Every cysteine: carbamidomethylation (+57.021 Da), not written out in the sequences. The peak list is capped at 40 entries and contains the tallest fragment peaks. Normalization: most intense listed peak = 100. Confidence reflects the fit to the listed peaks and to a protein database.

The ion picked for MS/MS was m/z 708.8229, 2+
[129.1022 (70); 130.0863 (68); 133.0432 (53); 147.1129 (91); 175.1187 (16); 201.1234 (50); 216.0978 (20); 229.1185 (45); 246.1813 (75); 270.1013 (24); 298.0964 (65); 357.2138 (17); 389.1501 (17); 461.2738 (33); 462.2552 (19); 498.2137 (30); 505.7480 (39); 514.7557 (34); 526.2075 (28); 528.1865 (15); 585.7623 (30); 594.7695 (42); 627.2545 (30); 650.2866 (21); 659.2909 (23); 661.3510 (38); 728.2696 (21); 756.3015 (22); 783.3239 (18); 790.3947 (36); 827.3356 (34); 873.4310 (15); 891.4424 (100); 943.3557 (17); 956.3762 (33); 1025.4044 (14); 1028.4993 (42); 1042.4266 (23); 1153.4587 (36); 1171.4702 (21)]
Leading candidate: VECHTEAQSQ[+0.9840]VK
Assignment confidence: low, 55%
Alternative assignments: VECHTEAQ[+0.9840]SQVK, low, 45%
Protein's organism: Homo sapiens
Assignments, assuming the first: 147.11: y1, 246.18: y2, 462.26: y4, 661.35: y6, 790.39: y7, 891.44: y8, 1028.50: y9, 514.76: y9^2, 594.77: y10^2, 659.29: y11^2, 229.12: b2, 389.15: b3, 526.21: b4, 627.25: b5, 756.30: b6, 827.34: b7, 1042.43: b9, 1171.47: b10, 129.10: y1-18, 130.09: y1-17, 357.21: y3-18, 873.43: y8-18, 505.75: y9-18^2, 585.76: y10-18^2, 650.29: y11-18^2, 1025.40: b9-17, 1153.46: b10-18, 201.12: a2, 498.21: a4, 216.10: internal-QS, 270.10: internal-CH-28, 298.10: internal-CH, 528.19: internal-ECHT, 133.04: C(cam) immonium

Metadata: This one is from Homo sapiens. The sample: clinical group: histologically normal; time: adult; material: heart; extract: basic reversed-phase peptide fractionation; method: basic reversed-phase fractionation, LTQ Orbitrap Elite; fraction: 19. The enzyme used for digestion was trypsin. Fragmentation was carried out by HCD.